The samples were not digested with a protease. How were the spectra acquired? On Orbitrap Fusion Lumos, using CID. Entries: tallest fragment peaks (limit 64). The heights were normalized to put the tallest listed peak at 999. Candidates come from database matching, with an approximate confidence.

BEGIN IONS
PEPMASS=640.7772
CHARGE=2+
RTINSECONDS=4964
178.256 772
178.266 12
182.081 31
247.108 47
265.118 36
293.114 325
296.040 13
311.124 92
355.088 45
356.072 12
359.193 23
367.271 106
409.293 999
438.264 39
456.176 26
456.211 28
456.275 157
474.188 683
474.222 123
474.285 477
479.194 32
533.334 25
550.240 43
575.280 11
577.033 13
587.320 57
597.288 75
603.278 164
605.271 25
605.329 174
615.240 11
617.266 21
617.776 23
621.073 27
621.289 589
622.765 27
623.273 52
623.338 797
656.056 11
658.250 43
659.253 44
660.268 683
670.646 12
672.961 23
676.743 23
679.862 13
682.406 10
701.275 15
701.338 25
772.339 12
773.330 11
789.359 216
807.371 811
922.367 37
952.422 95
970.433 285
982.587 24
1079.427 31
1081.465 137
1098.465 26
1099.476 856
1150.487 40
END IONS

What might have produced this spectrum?
SIGTDFWYEY - 0.99

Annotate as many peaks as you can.
m/z 182.081: y1
m/z 293.114: y2-H2O
m/z 311.124: y2
m/z 359.193: b4
m/z 456.176: y3-H2O
m/z 456.211: b5-H2O
m/z 474.188: y3
m/z 474.222: b5
m/z 479.194: int WYE
m/z 603.278: b6-H2O
m/z 621.289: b6
m/z 660.268: y4
m/z 789.359: b7-H2O
m/z 807.371: b7
m/z 922.367: y6
m/z 952.422: b8-H2O
m/z 970.433: b8
m/z 1081.465: b9-H2O
m/z 1099.476: b9

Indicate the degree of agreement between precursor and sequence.
By calculation the m/z is 640.7771, which means an error of +0.1 ppm.

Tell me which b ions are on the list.
b4, b5, b6, b7, b8 and b9.

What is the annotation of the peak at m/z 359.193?
That's b4 at m/z 359.193, in other words the first 4 residues (SIGT), charge 1+.